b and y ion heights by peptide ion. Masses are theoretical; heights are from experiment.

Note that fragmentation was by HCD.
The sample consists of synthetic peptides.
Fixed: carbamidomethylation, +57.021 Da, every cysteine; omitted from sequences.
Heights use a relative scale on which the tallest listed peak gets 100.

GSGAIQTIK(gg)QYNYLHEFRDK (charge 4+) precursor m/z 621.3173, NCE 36
145.061 <39> b2, 147.113 <13> y1, 202.082 <9> b3, 273.119 <21> b4, 416.209 <18> y6^2+, 418.241 <9> y3, 472.751 <12> y7^2+, 554.283 <10> y8^2+
565.309 <37> y4, 585.625 <6> y12^3+, 611.304 <18> y9^2+, 623.320 <6> y13^3+, 688.352 <8> b12^2+, 692.836 <29> y10^2+, 694.352 <63> y5, 737.383 <10> y16^3+
756.865 <33> y11^2+, 831.411 <100> y6, 877.934 <52> y12^2+, 934.476 <16> y13^2+, 944.495 <28> y7, 985.000 <35> y14^2+, 1107.558 <21> y8, 1221.601 <24> y9
1384.664 <21> y10, 1512.723 <11> y11

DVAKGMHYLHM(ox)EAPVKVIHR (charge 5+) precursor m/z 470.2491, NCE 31
156.593 <4> y2^2+, 175.119 <38> y1, 213.135 <8> y3^2+, 215.103 <22> b2, 262.669 <20> y4^2+, 283.520 <3> y7^3+, 286.140 <3> b3, 312.178 <46> y2
326.716 <13> y5^2+, 370.181 <8> b7^2+, 376.250 <3> y6^2+, 384.859 <5> b10^3+, 424.777 <33> y7^2+, 425.262 <100> y3, 433.871 <9> b11^3+, 444.912 <9> y11^3+
451.713 <4> b8^2+, 460.295 <17> y8^2+, 471.256 <5> b5, 476.885 <23> b12^3+, 500.564 <17> b13^3+, 524.330 <73> y4, 524.817 <8> y9^2+, 536.961 <4> y13^3+
576.785 <11> b10^2+, 582.647 <10> y14^3+, 598.334 <10> y10^2+, 602.297 <9> b6, 626.327 <2> y15^3+, 645.334 <18> y16^3+, 650.302 <5> b11^2+, 652.425 <36> y5
666.864 <7> y11^2+, 714.824 <8> b12^2+, 739.356 <7> b7, 750.342 <16> b13^2+, 751.494 <7> y6, 798.869 <3> b14^2+, 804.938 <3> y13^2+, 848.403 <2> b15^2+
848.547 <14> y7, 919.584 <4> y8, 1015.503 <4> b9

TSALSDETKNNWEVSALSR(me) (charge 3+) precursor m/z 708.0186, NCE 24
189.087 <13> b2, 189.135 <2> y1, 260.124 <32> b3, 276.167 <7> y2, 323.698 <3> y6^2+, 373.208 <18> b4, 388.219 <1> y7^2+, 389.251 <13> y3
460.288 <15> y4, 481.259 <6> y8^2+, 547.320 <63> y5, 575.267 <3> b6, 581.273 <8> b11^2+, 595.302 <2> y10^2+, 646.388 <59> y6, 659.349 <6> y11^2+
674.312 <16> b12^2+, 704.310 <5> b7, 709.873 <11> y12^2+, 738.834 <29> b13^2+, 774.394 <13> y13^2+, 775.431 <47> y7, 788.368 <11> b14^2+, 805.357 <3> b8
831.908 <32> y14^2+, 867.402 <9> b16^2+, 875.424 <100> y15^2+, 931.966 <34> y16^2+, 961.510 <6> y8, 967.484 <28> y17^2+, 1011.000 <3> y18^2+, 1047.495 <2> b10
1161.538 <10> b11, 1189.596 <3> y10, 1347.618 <3> b12, 1476.660 <2> b13

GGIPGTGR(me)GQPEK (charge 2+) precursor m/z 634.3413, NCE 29
147.113 <2> y1, 228.134 <3> b3, 373.208 <6> y3, 520.778 <100> y10^2+, 577.320 <3> y11^2+, 785.426 <1> y7, 895.474 <8> b10, 943.496 <5> y9
1040.548 <27> y10, 1121.570 <3> b12

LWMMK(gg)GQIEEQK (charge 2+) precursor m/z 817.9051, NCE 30
147.113 <13> y1, 275.171 <14> y2, 300.171 <100> b2, 404.214 <11> y3, 431.211 <27> b3, 533.257 <25> y4, 537.283 <16> y8^2+, 562.252 <7> b4
602.803 <20> y9^2+, 646.341 <14> y5, 668.323 <31> y10^2+, 761.363 <23> y11^2+, 774.399 <5> y6, 804.390 <10> b5, 831.421 <87> y7, 861.411 <5> b6
989.470 <6> b7, 1073.559 <50> y8, 1102.554 <6> b8, 1204.599 <42> y9, 1335.640 <60> y10

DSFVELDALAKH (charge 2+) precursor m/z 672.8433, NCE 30
156.077 <65> y1, 203.066 <15> b2, 284.172 <25> y2, 350.135 <83> b3, 355.209 <28> y3, 384.224 <3> y7^2+, 448.745 <7> y8^2+, 449.203 <32> b4
468.293 <13> y4, 498.280 <25> y9^2+, 539.330 <28> y5, 571.814 <30> y10^2+, 578.246 <18> b5, 595.309 <4> b11^2+, 615.330 <8> y11^2+, 654.357 <44> y6
691.330 <4> b6, 767.441 <55> y7, 806.357 <3> b7, 877.394 <6> b8, 896.484 <100> y8, 990.478 <3> b9, 995.552 <45> y9, 1142.620 <6> y10

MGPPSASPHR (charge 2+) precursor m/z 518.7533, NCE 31
175.119 <4> y1, 189.069 <2> b2, 286.122 <9> b3, 376.196 <13> y7^2+, 409.231 <3> y3, 424.722 <100> y8^2+, 453.233 <9> y9^2+, 496.263 <5> y4
567.300 <4> y5, 654.332 <8> y6, 751.385 <42> y7, 848.437 <3> y8, 905.459 <6> y9

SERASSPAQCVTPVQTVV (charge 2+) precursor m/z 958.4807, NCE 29
217.155 <3> y2, 446.261 <6> y4, 537.735 <5> b10^2+, 587.269 <3> b11^2+, 618.284 <13> b6, 637.793 <17> b12^2+, 642.382 <18> y6, 686.320 <6> b13^2+
735.854 <9> b14^2+, 743.430 <10> y7, 786.374 <8> b8, 799.883 <10> b15^2+, 850.407 <17> b16^2+, 899.941 <6> b17^2+, 914.433 <19> b9, 1074.463 <5> b10
1173.532 <25> b11, 1274.579 <100> b12, 1470.701 <25> b14, 1598.759 <5> b15

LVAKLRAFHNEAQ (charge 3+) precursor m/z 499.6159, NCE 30
147.076 <94> y1, 213.160 <35> b2, 218.114 <26> y2, 284.197 <5> b3, 347.156 <2> y3, 461.199 <2> y4, 518.824 <25> b9^2+, 525.376 <1> b5
575.846 <33> b10^2+, 598.258 <3> y5, 607.325 <9> y10^2+, 640.367 <75> b11^2+, 642.844 <100> y11^2+, 675.886 <79> b12^2+, 692.378 <28> y12^2+, 752.514 <1> b7
816.363 <1> y7, 899.583 <4> b8, 1036.641 <5> b9, 1085.549 <2> y9

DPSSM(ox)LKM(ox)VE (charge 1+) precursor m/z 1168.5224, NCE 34
300.119 <20> b3, 387.151 <11> b4, 394.164 <13> y3, 522.259 <80> y4, 534.186 <73> b5, 635.343 <20> y5, 647.271 <100> b6, 775.365 <41> b7
922.401 <25> b8, 956.443 <8> y8, 1021.469 <24> b9, 1053.495 <54> y9

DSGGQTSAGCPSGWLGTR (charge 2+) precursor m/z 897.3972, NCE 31
175.119 <8> y1, 203.066 <2> b2, 260.088 <3> b3, 276.167 <3> y2, 317.109 <9> b4, 333.188 <22> y3, 445.168 <9> b5, 446.272 <17> y4
546.215 <8> b6, 632.352 <6> y5, 689.373 <11> y6, 704.285 <3> b8, 761.306 <4> b9, 776.405 <5> y7, 873.458 <100> y8, 1033.488 <24> y9
1090.510 <81> y10, 1161.547 <43> y11, 1248.579 <56> y12, 1349.627 <41> y13, 1477.685 <3> y14

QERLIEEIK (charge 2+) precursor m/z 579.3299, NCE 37
147.113 <55> y1, 258.108 <2> b2, 260.197 <31> y2, 320.692 <2> b5^2+, 385.214 <5> b6^2+, 389.239 <3> y3, 414.210 <7> b3, 449.735 <3> b7^2+
518.282 <4> y4, 527.294 <8> b4, 631.366 <2> y5, 640.378 <11> b5, 744.450 <1> y6, 769.420 <40> b6, 898.463 <100> b7, 900.551 <1> y7
1011.547 <9> b8, 1029.594 <3> y8